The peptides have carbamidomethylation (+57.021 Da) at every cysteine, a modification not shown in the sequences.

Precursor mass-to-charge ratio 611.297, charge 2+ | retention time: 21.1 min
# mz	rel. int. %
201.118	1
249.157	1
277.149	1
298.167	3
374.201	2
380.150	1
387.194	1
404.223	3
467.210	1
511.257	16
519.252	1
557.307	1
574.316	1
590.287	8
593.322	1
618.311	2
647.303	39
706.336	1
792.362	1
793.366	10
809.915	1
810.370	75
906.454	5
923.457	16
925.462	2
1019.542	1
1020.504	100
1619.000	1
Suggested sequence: DSILSAETETR
Match confidence: strong
Molecular formula: C49H84N14O22
Calculated monoisotopic mass: 1220.5885 Da
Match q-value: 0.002
Organism: Periconia digitata
Measured neutral mass: 1220.579 Da
Residues the ladder does not order: D1-S2, A6-R11
Annotation: 387.19 = y3-H2O, 706.34 = y6, 793.37 = y7, 906.45 = y8, 1019.54 = y9

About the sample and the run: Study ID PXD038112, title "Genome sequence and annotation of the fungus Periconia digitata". The material is from Periconia digitata. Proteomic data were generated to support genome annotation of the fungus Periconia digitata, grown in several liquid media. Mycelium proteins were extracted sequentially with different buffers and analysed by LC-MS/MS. Sample conditions: strain: Y3 (CNCM I-4278); material: mycelium. Proteolysis was carried out with trypsin. MS/MS acquired on timsTOF Pro.